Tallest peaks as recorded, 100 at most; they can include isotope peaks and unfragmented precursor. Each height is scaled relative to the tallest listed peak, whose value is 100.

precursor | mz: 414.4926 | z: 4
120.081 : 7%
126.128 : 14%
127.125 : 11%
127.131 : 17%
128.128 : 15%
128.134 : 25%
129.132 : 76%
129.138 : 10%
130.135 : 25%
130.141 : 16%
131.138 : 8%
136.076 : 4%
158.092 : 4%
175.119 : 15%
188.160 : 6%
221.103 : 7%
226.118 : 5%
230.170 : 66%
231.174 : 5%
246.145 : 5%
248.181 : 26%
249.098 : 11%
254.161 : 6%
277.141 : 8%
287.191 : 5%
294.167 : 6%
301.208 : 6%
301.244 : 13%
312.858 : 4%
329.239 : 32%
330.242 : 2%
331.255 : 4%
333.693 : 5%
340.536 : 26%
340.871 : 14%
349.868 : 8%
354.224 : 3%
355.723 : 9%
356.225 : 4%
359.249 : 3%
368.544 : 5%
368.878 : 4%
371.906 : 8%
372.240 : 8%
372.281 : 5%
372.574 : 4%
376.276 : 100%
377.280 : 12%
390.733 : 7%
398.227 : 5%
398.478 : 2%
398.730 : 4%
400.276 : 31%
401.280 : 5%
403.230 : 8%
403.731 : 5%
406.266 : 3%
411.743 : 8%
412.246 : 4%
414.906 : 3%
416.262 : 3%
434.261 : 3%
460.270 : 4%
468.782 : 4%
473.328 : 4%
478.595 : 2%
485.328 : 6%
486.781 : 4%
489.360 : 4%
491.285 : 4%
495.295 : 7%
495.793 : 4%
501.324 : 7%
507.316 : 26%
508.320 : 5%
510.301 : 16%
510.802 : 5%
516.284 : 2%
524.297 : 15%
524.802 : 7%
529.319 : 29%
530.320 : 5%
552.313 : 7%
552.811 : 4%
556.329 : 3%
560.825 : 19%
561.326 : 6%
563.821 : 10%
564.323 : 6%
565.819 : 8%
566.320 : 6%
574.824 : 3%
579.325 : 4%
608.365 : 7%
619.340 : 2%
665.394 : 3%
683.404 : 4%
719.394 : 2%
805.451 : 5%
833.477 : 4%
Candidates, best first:
1. (+229.16)-VAEHRPQTMK(+229.16) [99%]
Modified residues: a TMT 6/10/11-plex tag on the N-terminus and a TMT 6/10/11-plex tag on K10
Monoisotopic mass: 1653.9390 Da
Error: +1.4 ppm
Explained intensity: 69%
Cleavages seen: 9 of 9
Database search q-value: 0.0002
From protein: Anoctamin-1 (ANO1, Q5XXA6)
Position in protein: 209-218
Precursor neutral mass: 1653.941 Da
Order taken from the database: none
Peak labels:
376.276,y(1)
507.316,y(2)
254.161,y(2)(2+)
608.365,y(3)
833.477,y(5)
495.295,y(6)(2+)
563.821,y(7)(2+)
329.239,b(1)
400.276,b(2)
529.319,b(3)
333.693,b(4)(2+)
411.743,b(5)(2+)
460.270,b(6)(2+)
524.297,b(7)(2+)
349.868,b(7)(3+)
574.824,b(8)(2+)
359.249,y(1)-NH3
719.394,y(4)-NH3
486.781,y(6)-NH3(2+)
619.340,y(8)-H2O(2+)
805.451,b(5)-NH3
403.230,b(5)-NH3(2+)
565.819,b(8)-H2O(2+)
301.244,a(1)
372.281,a(2)
501.324,a(3)
226.118,internal PQ
294.167,internal HR
230.170,tag ion
126.128,tag reporter
127.125,tag reporter
127.131,tag reporter
128.128,tag reporter
128.134,tag reporter
129.132,tag reporter
129.138,tag reporter
130.135,tag reporter
130.141,tag reporter
131.138,tag reporter
231.174,tag ion iso1
330.242,b(1) iso1
377.280,y(1) iso1
401.280,b(2) iso1
403.731,b(5)-NH3(2+) iso1
412.246,b(5)(2+) iso1
495.793,y(6)(2+) iso1
508.320,y(2) iso1
524.802,b(7)(2+) iso1
530.320,b(3) iso1
564.323,y(7)(2+) iso1
566.320,b(8)-H2O(2+) iso1

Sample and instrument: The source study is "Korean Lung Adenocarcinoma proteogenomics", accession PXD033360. This one is from Homo sapiens. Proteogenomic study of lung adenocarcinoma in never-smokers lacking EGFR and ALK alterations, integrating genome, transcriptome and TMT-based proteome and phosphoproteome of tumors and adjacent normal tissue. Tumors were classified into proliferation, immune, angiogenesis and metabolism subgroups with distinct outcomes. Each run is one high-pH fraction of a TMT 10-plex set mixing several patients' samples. Peptides were generated by digestion with trypsin. Instrument: Q Exactive (fragmentation by HCD).